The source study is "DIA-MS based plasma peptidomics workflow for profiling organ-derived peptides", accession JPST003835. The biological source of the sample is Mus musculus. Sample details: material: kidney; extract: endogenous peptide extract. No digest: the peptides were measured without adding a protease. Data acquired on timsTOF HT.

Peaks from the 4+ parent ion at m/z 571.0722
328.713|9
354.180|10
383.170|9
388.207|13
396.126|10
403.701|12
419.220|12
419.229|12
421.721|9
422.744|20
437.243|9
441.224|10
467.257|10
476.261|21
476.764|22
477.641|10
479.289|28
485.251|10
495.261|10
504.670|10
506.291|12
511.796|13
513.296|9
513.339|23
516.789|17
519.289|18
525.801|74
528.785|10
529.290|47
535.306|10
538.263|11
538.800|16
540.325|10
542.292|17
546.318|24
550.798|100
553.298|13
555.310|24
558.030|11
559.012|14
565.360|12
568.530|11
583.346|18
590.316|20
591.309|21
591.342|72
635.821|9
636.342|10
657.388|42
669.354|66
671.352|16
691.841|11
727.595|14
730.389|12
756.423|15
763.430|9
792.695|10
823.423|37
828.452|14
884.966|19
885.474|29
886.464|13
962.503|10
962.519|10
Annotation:
513.339	y5
591.342	y11++
542.292	y15+++
529.290	b4
657.388	b5 +K
550.798	b9++
884.966	b15++
590.316	b15+++
388.207	a3
555.310	internal PRGLM
885.474	b15++ M+1
Putative peptide: MRQLKNTLDPRGLMNPGKVL
Confidence: 60%
Other candidates: anything else [40%]
Precursor neutral mass: 2280.260 Da